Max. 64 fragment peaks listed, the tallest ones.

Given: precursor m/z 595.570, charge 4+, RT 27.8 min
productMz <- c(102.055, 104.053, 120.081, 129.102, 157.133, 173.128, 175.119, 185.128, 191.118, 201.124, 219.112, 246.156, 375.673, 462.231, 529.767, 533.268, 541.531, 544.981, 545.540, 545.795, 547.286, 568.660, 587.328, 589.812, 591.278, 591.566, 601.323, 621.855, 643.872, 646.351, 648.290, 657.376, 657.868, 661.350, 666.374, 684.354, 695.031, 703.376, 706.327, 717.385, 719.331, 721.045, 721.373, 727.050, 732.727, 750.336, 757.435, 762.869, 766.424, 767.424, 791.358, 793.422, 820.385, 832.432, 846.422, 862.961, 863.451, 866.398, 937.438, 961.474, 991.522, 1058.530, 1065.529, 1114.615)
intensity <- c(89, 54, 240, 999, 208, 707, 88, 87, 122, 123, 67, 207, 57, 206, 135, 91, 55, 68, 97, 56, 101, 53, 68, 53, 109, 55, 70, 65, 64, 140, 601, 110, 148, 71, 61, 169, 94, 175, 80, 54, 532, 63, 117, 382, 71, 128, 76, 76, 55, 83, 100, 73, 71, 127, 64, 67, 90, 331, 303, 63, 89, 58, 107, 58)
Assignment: SIKGTETEKNLLKAFAGESEAR
P(correct): 99%
PTMs: none | Elemental formula: C102H171N29O36 | Theoretical neutral mass: 2378.2442 Da | Intensity explained: 59% | Cleavages seen: 16 of 21 | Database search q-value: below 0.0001 | From protein: Rubrerythrin (Amuc_2072, B2UPB0) | Organism: Akkermansia muciniphila | Neutral mass: 2378.251 Da | Stretches of unproven order: S1-I2, G4-T7, S19-E20
Annotated peaks:
- 102.055: imm. E
- 120.081: imm. F
- 173.128: a2+
- 175.119: y1+
- 191.118: int. AF-CO
- 201.124: b2+
- 219.112: int. AF
- 246.156: y2+
- 462.231: y4+
- 533.268: y10++
- 545.540: y20++++
- 545.795: y20++++ M+1
- 589.812: y11++
- 591.278: y5+
- 601.323: b11++
- 646.351: y12++
- 648.290: y6+
- 657.868: b12++
- 684.354: y19+++
- 703.376: y13++
- 717.385: b7+
- 719.331: y7+
- 727.050: y20+++
- 757.435: b14++
- 767.424: y14++
- 846.422: b8+
- 866.398: y8+
- 937.438: y9+
- 1065.529: y10+
Probable second peptide in the scan: MPEWVAETAR (2+, m/z 595.29): y5+ 547.286, y7+ 832.432, y8+ 961.474, y9+ 1058.530

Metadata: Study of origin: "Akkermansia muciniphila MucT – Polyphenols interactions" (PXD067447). Material from Akkermansia muciniphila ATCC BAA-835 was analysed. Cleavage enzyme: trypsin. Data were collected with HCD fragmentation on Orbitrap Exploris 480.